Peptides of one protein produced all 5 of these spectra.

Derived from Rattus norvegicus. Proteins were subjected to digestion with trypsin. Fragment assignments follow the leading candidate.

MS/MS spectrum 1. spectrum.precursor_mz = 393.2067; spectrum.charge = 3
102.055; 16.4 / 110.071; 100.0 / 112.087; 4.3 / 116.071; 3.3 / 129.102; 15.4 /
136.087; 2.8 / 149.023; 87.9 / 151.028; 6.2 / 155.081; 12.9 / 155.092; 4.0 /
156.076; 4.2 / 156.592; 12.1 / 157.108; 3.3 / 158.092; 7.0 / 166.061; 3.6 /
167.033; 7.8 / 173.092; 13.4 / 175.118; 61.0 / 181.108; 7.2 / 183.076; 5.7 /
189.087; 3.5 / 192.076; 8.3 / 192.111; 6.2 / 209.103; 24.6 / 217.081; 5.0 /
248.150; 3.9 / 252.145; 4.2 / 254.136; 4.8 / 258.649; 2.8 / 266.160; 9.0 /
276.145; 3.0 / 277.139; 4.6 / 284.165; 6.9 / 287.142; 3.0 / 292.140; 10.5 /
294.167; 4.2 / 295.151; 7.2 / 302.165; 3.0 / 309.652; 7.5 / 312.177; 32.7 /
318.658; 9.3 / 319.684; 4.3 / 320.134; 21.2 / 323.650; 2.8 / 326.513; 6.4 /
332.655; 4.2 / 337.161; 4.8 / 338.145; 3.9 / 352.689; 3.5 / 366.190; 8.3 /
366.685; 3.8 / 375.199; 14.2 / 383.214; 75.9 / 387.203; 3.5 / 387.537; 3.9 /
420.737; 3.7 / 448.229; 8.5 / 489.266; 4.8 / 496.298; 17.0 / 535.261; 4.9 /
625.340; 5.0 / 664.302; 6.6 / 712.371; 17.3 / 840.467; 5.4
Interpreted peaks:
mz,ion
175.118,y1 +R
312.177,y2 +H
156.592,y2^2
383.214,y3 +A
192.111,y3^2
496.298,y4 +I
625.340,y5 +E
712.371,y6 +S
840.467,y7 +K
420.737,y7^2
489.266,y8^2 +H
326.513,y8^3
338.145,b3 +EAH
277.139,b5^2 +KS
157.108,y1-H2O
158.092,y1-NH3
294.167,y2-H2O
295.151,y2-NH3
366.190,y3-NH3
183.076,b2-H2O
320.134,b3-H2O
448.229,b4-H2O
535.261,b5-H2O
664.302,b6-H2O
332.655,b6-H2O^2
102.055,a1
173.092,a2
387.203,parent-H2O^3
181.108,internal AH-CO
189.087,internal SE-CO
209.103,internal AH
217.081,internal SE
266.160,internal HK
110.071,imm H
112.087,imm R-NH3
387.537,parent-H2O^3 isotope
Assignment: EAHKSEIAHR (confident)

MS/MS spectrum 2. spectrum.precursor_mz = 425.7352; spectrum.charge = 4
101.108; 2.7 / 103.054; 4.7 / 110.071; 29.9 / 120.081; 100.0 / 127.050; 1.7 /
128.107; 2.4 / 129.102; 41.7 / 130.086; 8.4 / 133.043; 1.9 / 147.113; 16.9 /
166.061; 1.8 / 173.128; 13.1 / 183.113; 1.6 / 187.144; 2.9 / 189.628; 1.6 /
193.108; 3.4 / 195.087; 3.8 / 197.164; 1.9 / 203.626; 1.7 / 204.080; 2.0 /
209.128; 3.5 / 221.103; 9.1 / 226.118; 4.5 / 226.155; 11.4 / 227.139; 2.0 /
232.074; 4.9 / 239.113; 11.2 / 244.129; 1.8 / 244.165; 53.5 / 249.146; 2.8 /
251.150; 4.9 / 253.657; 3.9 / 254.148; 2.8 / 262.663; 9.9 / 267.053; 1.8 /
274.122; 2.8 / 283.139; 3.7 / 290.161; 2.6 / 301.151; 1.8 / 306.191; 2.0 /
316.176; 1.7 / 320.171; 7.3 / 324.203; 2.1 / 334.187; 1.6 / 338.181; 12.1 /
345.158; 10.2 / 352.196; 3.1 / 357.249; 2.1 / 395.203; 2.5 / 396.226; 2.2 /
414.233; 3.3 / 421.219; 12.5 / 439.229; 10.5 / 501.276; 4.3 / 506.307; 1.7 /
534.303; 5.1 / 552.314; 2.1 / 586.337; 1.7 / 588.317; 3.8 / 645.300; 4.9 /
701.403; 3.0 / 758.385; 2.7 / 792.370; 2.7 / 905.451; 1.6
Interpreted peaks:
mz,ion
147.113,y1 +K
244.165,y2 +P
357.249,y3 +I
588.317,y5 +C(cam)A
701.403,y6 +L
501.276,y9^2 +GDK
338.181,b3 +SIH
439.229,b4 +T
552.314,b5 +L
129.102,y1-H2O
130.086,y1-NH3
226.155,y2-H2O
227.139,y2-NH3
183.113,b2-H2O
320.171,b3-H2O
421.219,b4-H2O
534.303,b5-H2O
173.128,a2
204.080,internal C(cam)A-CO
221.103,internal HT-H2O
232.074,internal C(cam)A
239.113,internal HT
244.129,internal DK
251.150,internal IH
274.122,internal LC(cam)
301.151,internal GDK
334.187,internal IHT-H2O
345.158,internal LC(cam)A
352.196,internal IHT
414.233,internal GDKL
101.108,imm K
110.071,imm H
120.081,imm F
133.043,imm C(cam)
Assignment: SIHTLFGDKLC(cam)AIPK (confident)

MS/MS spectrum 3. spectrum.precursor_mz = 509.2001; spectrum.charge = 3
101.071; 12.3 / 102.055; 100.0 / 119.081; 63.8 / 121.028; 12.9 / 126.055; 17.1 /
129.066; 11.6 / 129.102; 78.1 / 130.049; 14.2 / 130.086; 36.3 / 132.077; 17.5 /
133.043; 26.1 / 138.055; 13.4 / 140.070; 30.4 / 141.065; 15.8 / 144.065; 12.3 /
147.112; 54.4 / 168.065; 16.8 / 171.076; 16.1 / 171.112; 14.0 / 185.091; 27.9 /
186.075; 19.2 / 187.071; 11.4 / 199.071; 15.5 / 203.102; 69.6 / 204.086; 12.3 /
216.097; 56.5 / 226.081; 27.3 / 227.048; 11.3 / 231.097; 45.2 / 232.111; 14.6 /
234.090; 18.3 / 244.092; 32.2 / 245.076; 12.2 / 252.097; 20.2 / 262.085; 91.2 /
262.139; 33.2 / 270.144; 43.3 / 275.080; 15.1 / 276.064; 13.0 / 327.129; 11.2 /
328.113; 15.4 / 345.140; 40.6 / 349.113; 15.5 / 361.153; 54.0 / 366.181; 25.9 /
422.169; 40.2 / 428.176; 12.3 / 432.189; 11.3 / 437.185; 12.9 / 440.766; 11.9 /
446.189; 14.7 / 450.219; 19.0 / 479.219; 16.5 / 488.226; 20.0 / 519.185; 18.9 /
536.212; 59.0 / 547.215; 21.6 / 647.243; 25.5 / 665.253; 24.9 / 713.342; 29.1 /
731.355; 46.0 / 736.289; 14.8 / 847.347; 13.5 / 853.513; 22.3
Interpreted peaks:
mz,ion
147.112,y1 +K
262.139,y2 +D
422.169,y3 +C(cam)
536.212,y4 +N
665.253,y5 +E
736.289,y6 +A
262.085,b2 +TC(cam)
361.153,b3 +V
432.189,b4 +A
547.215,b5 +D
129.102,y1-H2O
130.086,y1-NH3
519.185,y4-NH3
647.243,y5-H2O
234.090,a2
102.055,imm E
133.043,imm C(cam)
Assignment: TC(cam)VADENAENC(cam)DK (confident)

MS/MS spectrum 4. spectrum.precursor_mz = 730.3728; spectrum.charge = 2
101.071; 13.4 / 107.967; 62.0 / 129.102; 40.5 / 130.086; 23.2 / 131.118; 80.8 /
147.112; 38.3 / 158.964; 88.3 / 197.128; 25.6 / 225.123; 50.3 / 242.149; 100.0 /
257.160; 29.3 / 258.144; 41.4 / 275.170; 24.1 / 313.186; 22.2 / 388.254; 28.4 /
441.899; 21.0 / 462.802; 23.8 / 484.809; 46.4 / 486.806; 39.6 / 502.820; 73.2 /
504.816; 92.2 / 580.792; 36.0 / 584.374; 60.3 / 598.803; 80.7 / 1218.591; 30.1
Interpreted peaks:
mz,ion
147.112,y1 +K
275.170,y2 +Q
388.254,y3 +L
584.374,y5 +PV
1218.591,y10
242.149,b2 +LQ
313.186,b3 +A
129.102,y1-H2O
130.086,y1-NH3
257.160,y2-H2O
258.144,y2-NH3
225.123,b2-NH3
101.071,imm Q
Assignment: LQAC(cam)C(cam)DKPVLQK (confident)

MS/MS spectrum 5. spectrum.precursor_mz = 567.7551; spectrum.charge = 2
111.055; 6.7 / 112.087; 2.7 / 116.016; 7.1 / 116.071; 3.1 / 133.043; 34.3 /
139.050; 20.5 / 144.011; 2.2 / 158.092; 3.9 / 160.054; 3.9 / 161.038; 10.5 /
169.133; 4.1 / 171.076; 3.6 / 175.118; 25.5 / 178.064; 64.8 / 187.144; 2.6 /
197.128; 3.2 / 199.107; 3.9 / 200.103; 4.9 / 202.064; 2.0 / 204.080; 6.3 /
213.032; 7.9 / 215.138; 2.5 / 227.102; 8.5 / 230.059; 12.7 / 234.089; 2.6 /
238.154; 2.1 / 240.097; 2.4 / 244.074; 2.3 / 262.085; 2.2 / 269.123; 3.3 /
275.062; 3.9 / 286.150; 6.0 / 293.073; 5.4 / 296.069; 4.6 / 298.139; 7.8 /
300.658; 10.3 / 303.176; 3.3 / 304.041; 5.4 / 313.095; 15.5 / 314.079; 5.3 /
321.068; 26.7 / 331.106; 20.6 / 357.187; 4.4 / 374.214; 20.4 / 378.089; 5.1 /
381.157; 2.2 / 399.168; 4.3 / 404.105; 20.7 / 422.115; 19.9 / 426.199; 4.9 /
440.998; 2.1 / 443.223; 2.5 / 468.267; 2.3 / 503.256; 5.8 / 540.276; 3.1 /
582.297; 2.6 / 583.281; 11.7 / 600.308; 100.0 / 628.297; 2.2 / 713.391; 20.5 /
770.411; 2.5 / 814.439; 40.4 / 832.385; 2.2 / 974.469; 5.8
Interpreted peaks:
mz,ion
175.118,y1 +R
303.176,y2 +Q
374.214,y3 +A
503.256,y4 +E
600.308,y5 +P
300.658,y5^2
713.391,y6 +L
814.439,y7 +T
974.469,y8 +C(cam)
321.068,b2 +C(cam)C(cam)
422.115,b3 +T
158.092,y1-NH3
286.150,y2-NH3
357.187,y3-NH3
582.297,y5-H2O
583.281,y5-NH3
404.105,b3-H2O
133.043,a1
293.073,a2
187.144,internal TL-CO
197.128,internal TL-H2O
199.107,internal PE-CO
200.103,internal AQ
215.138,internal TL
227.102,internal PE
234.089,internal C(cam)T-CO
244.074,internal C(cam)T-H2O
262.085,internal C(cam)T
298.139,internal PEA
426.199,internal PEAQ
112.087,imm R-NH3
Assignment: C(cam)C(cam)TLPEAQR (confident)

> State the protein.
Albumin (Alb, P02770).

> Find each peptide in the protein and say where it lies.
EAHKSEIAHR (25-34), TCVADENAENCDK (76-88), SIHTLFGDKLCAIPK (89-103), LQACCDKPVLQK (299-310), CCTLPEAQR (461-469).

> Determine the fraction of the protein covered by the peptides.
Coverage by residue: 59 of 608 (10%).